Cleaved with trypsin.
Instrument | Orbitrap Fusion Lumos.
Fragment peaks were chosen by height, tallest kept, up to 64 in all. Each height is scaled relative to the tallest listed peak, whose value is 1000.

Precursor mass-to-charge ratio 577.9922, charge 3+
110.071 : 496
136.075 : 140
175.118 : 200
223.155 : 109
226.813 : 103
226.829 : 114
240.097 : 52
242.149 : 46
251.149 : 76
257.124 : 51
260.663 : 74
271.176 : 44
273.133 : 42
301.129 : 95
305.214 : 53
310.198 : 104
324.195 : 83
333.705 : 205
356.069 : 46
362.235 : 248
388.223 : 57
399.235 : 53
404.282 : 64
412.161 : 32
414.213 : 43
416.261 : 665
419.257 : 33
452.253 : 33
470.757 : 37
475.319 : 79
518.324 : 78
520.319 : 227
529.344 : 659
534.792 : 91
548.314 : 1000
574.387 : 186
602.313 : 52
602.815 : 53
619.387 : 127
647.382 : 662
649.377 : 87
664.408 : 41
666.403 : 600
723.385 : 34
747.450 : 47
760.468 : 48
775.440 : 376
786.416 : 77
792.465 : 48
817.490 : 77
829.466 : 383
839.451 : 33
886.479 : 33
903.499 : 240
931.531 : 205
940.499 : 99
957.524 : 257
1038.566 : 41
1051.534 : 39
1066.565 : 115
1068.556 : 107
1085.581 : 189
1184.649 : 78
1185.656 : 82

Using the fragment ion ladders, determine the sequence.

With a charge of 3+, the precursor at m/z 577.9922 amounts to 1730.955 Da as a neutral molecule.

y fragments, read from the C-terminus, starting with one water and one proton (19.018):
y1 175.118: +156.100 = R
y 416.261: +241.143 = a mass that would fit L/I + Q
y 529.344: +113.083 = L/I
y 666.403: +137.059 = H
y 829.466: +163.063 = Y
y 957.524: +128.058 = Q
y 1085.581: +128.057 = Q
y 1184.649: +99.068 = V
Difference between MH+ and the last y ion: 547.31 = a mass that would fit G + W, after taking off the terminal +304.21

The b ions, taken from the N-terminus, build up from a proton (1.007):
b1 362.235: +361.228 = G with the terminal +304.21
b2 548.314: +186.079 = W
b3 647.382: +99.068 = V
b4 775.440: +128.058 = Q
b5 903.499: +128.059 = Q
b6 1066.565: +163.066 = Y

Result: (tmtpro)-GWVQQYHL{241.143}R, incomplete where a mass is shown. Mass does not tell L from I, so L stands for either.

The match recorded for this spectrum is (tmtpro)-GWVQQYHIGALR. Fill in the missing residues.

241.143 Da is GAL, whose residues add up to 241.143.
The whole peptide comes to 1730.954 Da, against 1730.955 measured.

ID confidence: 0.99
What each peak is:
175.118  y1
416.261  y4
529.344  y5
666.403  y6
333.705  y6 2+
829.466  y7
957.524  y8
1085.581  y9
1184.649  y10
362.235  b1
548.314  b2
647.382  b3
775.440  b4
903.499  b5
1066.565  b6
602.313  b7 2+
271.176  y2-NH3
399.235  y4-NH3
649.377  y6-NH3
940.499  y8-NH3
470.757  y8-NH3 2+
1068.556  y9-NH3
886.479  b5-NH3
520.319  a2
619.387  a3
747.450  a4
1038.566  a6
223.155  internal HI-CO
242.149  internal IGA
251.149  internal HI
257.124  internal QQ
273.133  internal YH-CO
301.129  internal YH
414.213  internal WVQ
110.071  immonium H
136.075  immonium Y
305.214  tag ion
602.815  b7 2+ isotope
1185.656  y10 isotope